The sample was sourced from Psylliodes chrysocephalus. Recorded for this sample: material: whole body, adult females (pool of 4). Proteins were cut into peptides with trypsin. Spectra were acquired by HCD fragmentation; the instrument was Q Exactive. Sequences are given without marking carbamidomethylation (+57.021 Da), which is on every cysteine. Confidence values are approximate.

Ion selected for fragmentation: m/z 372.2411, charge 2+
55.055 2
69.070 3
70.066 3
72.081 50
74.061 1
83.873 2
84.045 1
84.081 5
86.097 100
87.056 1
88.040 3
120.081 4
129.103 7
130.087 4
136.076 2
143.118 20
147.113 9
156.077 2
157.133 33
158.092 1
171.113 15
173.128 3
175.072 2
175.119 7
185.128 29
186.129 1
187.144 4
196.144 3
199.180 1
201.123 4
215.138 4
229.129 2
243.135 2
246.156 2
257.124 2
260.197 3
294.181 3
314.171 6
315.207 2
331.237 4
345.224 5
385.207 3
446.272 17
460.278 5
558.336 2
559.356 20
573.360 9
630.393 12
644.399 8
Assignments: y1 (175.119) | y2 (246.156) | y3 (345.224) | y4 (446.272) | y5 (559.356) | y6 (630.393) | b2 (185.128) | y1-NH3 (158.092) | y2-NH3 (229.129) | a2 (157.133) | internal-VA-CO (143.118) | internal-VA (171.113) | internal-TV-CO (173.128) | internal-LT-CO (187.144) | internal-TV (201.123) | internal-LT (215.138) | immonium V (72.081) | immonium T (74.061) | immonium L/I (86.097)
Interpretation: IALTVAR
Probability: 99%
Theoretical neutral mass: 742.4701 Da | Precursor error: -3.3 ppm | Bonds covered: 6 of 6 | Protein: Lon protease homolog (PSYICH_LOCUS650, A0A9P0G7C0) | Protein's organism: Psylliodes chrysocephalus | Measured neutral mass: 742.468 Da | Residues whose order the peaks leave open: none